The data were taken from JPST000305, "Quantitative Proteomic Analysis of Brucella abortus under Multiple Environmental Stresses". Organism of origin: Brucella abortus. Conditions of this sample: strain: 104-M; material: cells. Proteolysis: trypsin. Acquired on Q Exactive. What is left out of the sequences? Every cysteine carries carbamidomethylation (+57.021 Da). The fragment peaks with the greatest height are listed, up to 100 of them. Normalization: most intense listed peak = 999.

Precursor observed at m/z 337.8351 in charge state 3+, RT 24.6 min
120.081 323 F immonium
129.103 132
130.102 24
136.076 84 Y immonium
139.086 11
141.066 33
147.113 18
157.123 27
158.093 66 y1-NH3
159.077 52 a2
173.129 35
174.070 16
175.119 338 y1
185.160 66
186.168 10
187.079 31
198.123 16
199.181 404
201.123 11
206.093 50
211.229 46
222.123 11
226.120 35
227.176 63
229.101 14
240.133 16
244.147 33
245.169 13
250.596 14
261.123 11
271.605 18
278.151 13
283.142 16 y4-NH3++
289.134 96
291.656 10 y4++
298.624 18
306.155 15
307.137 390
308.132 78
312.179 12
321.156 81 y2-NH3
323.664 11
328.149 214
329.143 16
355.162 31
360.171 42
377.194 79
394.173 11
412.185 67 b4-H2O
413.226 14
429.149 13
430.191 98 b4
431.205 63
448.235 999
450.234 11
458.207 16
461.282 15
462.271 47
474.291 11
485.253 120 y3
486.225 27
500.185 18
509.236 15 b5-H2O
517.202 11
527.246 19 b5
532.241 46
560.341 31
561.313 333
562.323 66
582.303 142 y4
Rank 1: GEKDPFYR
Chance of being right: 90%
Modified residues: none; Molecular formula: C46H66N12O14; Theoretical neutral mass: 1010.4821 Da; Precursor error: +1.3 ppm; Explained intensity: 27%; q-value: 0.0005; Organism: Brucella abortus; Observed mass: 1010.483 Da; Order taken from the database: G1-D4, F6-Y7